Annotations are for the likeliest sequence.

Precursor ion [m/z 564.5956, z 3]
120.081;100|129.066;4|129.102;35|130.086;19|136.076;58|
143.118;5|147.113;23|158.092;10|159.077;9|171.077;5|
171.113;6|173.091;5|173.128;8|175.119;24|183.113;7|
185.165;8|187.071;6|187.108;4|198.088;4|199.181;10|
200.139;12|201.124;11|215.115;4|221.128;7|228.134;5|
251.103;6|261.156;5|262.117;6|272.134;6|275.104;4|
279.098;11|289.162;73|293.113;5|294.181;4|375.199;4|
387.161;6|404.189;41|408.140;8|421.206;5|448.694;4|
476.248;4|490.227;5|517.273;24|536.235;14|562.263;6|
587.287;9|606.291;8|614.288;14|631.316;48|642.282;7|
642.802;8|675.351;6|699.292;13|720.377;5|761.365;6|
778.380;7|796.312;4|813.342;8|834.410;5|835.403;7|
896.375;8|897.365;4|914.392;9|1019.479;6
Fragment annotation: y1 +R 175.119, y3 +GG 289.162, y4 +D 404.189, y5 +I 517.273, y6 +N 631.316, y7 +F 778.380, b3 +KYE 421.206, b4 +D 536.235, b5 +Y 699.292, b6 +N 813.342, b7 +T 914.392, y1-NH3 158.092, y2-NH3 215.115, y3-NH3 272.134, y4-NH3 387.161, y6-NH3 614.288, y7-NH3 761.365, b6-NH3 796.312, b7-H2O 896.375, b7-NH3 897.365, b7-H2O²⁺ 448.694, int(NI-CO) 200.139, int(NI) 228.134, int(DY-CO) 251.103, int(FN) 262.117, int(YE-H2O) 275.104, int(DY) 279.098, int(YE) 293.113, int(YED) 408.140, int(TFNI) 476.248, int(FNID) 490.227, imm. F 120.081, imm. Y 136.076
Sequence: KYEDYNTFNIDGGR (0.99)
Modifications: none
Molecular formula: C74H106N20O26
Calculated monoisotopic mass: 1690.7587 Da
Share of listed intensity explained: 68%
Bond coverage: 10 of 13
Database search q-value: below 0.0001
Protein's organism: Caenorhabditis elegans
Neutral mass: 1690.765 Da
Order not shown by the fragments: K1-E3

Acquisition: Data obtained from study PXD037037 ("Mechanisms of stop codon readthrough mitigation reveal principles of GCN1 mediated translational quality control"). The study's record names Caenorhabditis elegans and Homo sapiens. For digestion, trypsin was used. Acquired on Q Exactive HF with HCD.